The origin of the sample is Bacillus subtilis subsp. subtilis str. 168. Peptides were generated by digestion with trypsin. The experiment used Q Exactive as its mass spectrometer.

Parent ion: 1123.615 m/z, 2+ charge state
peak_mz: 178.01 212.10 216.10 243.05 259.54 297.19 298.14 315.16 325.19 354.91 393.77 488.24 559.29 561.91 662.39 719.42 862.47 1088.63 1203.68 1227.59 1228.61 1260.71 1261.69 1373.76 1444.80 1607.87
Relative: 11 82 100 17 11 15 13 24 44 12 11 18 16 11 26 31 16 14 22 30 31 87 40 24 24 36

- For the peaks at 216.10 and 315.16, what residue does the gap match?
  The separation is 99.06, consistent with valine (V) at residue mass 99.07.

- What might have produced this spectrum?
  TNVPNIYAIGDIIE[Methyl]GPPLAHK [90%]

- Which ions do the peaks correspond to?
  y6: 662.39
y7: 719.42
y8: 862.47
y10: 1088.63
y11: 1203.68
y12: 1260.71
y13: 1373.76
y14: 1444.80
y15: 1607.87
b2: 216.10
b3: 315.16
b3-NH3: 298.14
int PN: 212.10
int PNI: 325.19
int PNIY: 488.24

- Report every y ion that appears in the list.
  y6, y7, y8, y10, y11, y12, y13, y14 and y15.

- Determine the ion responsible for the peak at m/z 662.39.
  The ion y6 accounts for m/z 662.39: the last 6 residues (PPLAHK), charge 1+.